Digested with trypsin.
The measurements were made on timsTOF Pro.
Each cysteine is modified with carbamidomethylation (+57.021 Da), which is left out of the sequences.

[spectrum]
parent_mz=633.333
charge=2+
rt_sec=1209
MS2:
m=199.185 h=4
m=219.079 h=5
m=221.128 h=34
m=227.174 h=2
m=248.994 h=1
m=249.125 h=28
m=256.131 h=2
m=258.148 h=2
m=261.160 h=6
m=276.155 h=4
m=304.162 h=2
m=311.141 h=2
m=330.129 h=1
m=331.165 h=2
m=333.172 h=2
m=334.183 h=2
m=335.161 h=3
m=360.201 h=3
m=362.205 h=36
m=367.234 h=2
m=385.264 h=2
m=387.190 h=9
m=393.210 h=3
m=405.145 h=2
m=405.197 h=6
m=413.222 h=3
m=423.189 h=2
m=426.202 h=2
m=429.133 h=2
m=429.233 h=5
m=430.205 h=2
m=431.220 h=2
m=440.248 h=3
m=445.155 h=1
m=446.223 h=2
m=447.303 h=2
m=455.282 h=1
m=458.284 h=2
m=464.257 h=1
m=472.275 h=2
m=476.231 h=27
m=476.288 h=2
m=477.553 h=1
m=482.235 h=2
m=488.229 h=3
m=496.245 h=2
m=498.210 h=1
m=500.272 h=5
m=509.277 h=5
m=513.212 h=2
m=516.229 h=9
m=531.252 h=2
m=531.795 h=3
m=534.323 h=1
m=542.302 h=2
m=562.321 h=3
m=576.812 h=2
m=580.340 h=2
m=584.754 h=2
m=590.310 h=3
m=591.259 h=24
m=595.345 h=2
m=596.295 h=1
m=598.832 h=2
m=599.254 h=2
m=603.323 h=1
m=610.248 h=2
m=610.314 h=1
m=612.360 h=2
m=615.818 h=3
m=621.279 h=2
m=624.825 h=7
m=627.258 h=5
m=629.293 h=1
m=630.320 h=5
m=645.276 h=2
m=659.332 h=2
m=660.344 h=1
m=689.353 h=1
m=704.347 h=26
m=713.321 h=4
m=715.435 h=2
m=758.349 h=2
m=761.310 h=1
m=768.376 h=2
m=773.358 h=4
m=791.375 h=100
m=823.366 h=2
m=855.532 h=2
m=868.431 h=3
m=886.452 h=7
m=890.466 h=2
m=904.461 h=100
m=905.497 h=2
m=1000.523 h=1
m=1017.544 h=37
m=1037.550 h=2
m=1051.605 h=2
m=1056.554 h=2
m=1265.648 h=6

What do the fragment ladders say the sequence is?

Taking the precursor at m/z 633.333 with its charge of 2+, we get a neutral mass of 1264.651 Da.

y ions read from the C-terminal end; the starting point is water plus a proton (19.018):
y2 276.155: +257.137 = a gap consistent with E + K, or R + T
y3 405.197: +129.042 = E
y4 476.231: +71.034 = A
y5 591.259: +115.028 = D
y6 704.347: +113.088 = L/I
y7 791.375: +87.028 = S
y8 904.461: +113.086 = L/I
y9 1017.544: +113.083 = L/I
Going from the last y ion to the whole peptide (MH+): 248.11 = a gap consistent with F + T

b ladder (N-terminus first), start = proton (1.007):
b2 249.125: +248.118 = a gap consistent with F + T
b3 362.205: +113.080 = L/I
b5 562.321: +200.116 = a gap consistent with L/I + S, or T + V

Partial sequence: <248.118>LLSLDAE<257.137>. Read L as L or I.

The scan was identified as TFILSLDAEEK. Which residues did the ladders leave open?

TF weighs 248.116, for the gap of 248.118.
EK weighs 257.138, for the gap of 257.137.
The whole peptide comes to 1264.655 Da, against 1264.651 measured.

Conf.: secure, 99%
Peak assignments: 221.13: a2 | 227.17: int(IL) | 249.13: b2 | 258.15: y2-18 | 261.16: int(FI) | 276.16: y2 | 330.13: int(AEE) | 362.21: b3 | 387.19: y3-18 | 405.20: y3 | 429.23: int(LSLD) | 445.16: int(DAEE) | 476.23: y4 | 500.27: y9-18^2 | 509.28: y9^2 | 562.32: b5 | 591.26: y5 | 624.83: precursor-17^2 | 704.35: y6 | 773.36: y7-18 | 791.38: y7 | 886.45: y8-18 | 904.46: y8 | 1000.52: y9-17 | 1017.54: y9